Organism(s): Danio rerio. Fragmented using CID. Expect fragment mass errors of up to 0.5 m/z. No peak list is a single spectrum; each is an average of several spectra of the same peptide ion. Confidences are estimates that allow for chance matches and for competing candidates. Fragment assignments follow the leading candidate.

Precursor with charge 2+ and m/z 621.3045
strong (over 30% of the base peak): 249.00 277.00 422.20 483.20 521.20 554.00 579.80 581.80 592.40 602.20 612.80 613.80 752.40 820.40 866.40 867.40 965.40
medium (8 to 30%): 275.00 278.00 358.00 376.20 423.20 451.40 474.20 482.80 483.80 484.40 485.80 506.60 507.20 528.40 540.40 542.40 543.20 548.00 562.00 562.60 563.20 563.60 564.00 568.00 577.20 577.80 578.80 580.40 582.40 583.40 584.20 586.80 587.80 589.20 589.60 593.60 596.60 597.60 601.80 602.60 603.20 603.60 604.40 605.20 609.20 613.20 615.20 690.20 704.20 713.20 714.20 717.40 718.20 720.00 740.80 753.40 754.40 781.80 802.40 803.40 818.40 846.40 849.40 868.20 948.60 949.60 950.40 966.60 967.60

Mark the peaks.
275.00  y(2) +QK
422.20  y(3) +M(+15.99)
521.20  y(4) +V
592.40  y(5) +A
752.40  y(6) +C(+57.02)
866.40  y(7) +N
965.40  y(8) +V
483.20  y(8)++
277.00  b(2) +YI
376.20  b(3) +V
820.40  b(7)
802.40  b(7)-H2O
803.40  b(7)-NH3
950.40  b(8)-NH3
249.00  a(2)
423.20  y(3) M+1
593.60  y(5) M+1
867.40  y(7) M+1
966.60  y(8) M+1

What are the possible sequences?
YIVNC(+57.02)AVM(+15.99)QK (confidence 0.99)

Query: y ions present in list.
y2, y3, y4, y5, y6, y7 and y8.